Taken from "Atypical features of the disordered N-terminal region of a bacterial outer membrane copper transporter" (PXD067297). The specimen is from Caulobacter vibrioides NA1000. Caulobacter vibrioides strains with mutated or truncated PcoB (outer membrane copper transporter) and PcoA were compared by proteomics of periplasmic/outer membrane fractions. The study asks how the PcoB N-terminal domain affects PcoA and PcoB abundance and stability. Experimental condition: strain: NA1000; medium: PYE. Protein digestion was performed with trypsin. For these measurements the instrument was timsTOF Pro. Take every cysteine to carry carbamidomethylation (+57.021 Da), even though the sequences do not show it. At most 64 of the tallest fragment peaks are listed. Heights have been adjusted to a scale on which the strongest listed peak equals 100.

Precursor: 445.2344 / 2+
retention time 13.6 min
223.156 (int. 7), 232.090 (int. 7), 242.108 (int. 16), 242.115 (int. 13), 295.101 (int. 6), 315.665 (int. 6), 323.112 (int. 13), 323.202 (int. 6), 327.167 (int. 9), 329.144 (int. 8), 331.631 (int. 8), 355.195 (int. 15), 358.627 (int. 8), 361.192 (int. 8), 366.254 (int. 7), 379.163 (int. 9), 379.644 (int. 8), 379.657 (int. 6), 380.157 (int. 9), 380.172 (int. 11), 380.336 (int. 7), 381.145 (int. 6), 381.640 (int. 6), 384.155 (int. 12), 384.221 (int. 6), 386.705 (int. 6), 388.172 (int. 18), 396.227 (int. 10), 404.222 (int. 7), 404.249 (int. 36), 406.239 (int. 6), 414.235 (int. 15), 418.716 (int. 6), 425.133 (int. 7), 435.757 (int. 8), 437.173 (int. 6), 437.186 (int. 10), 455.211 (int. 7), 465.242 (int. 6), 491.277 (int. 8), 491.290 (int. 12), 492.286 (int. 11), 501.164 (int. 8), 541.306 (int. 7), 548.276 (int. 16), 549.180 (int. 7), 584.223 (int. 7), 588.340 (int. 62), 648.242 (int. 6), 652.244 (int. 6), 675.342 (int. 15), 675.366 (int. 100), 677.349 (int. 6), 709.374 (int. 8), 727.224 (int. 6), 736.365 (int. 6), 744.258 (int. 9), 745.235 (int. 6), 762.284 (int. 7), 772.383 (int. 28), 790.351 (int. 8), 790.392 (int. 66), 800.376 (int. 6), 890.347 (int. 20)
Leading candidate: VDSPSGLSK [0.99]
Monoisotopic mass: 888.4553 Da
Precursor error: -1.1 ppm
Matched intensity: 42%
Bond coverage: 5 of 8
Protein: Old yellow enzyme (OYE)-family NADH:flavin oxidoreductase (CCNA_02213, A0A0H3C8H7)
Residues: 118-126
Species: Caulobacter vibrioides
Stretches of unproven order: G6-K9
Identified fragments: y7 at 675.366; y8 at 790.392; y6 at 588.340; y4 at 404.249; y8-H2O at 772.383; int(PSGL) at 355.195; int(PSG) at 242.115; y5 at 491.277; int(SPSG) at 329.144